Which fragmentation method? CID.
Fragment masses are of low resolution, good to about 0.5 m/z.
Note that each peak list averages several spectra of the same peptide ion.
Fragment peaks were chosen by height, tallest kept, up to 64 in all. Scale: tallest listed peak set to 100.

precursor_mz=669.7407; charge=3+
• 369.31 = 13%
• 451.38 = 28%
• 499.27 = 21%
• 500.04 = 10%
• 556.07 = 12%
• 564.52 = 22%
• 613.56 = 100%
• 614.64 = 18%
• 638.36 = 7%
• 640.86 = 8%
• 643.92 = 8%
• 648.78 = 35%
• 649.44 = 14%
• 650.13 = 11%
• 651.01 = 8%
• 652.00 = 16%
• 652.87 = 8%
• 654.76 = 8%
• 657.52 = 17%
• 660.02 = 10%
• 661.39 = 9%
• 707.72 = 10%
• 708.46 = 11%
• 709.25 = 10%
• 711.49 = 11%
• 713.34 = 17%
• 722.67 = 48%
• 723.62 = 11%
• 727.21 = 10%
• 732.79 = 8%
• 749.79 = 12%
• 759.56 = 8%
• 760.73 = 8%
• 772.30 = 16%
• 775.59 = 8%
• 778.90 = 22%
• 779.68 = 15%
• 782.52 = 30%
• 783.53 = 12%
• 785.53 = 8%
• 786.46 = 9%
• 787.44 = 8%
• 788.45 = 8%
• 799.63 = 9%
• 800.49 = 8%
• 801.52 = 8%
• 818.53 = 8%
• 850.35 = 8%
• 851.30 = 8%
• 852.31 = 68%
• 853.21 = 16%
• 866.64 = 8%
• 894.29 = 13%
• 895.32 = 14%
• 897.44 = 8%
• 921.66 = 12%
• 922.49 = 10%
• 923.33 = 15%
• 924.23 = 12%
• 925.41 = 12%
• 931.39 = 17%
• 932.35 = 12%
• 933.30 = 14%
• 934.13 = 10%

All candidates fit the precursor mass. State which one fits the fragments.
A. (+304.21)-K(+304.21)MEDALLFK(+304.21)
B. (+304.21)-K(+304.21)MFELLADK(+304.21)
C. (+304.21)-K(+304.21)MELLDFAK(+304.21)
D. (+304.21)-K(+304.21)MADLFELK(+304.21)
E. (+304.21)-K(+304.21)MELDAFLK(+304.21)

Answer: E
Matches (b and y ions) = 7 for A, 3 for B, 6 for C, 6 for D and 12 for E.

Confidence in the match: high
Peak labels:
y1 +K(+304.21) 451.38
y2 +L 564.52
y3 +F 711.49
y4 +A 782.52
y5 +D 897.44
b1^2 +(+304.21)-K(+304.21) 369.31
b4^2 +MEL 556.07
b5^2 +D 613.56
b6^2 +A 648.78
b7^2 +F 722.67
b8^2 +L 778.90
y4+i 783.53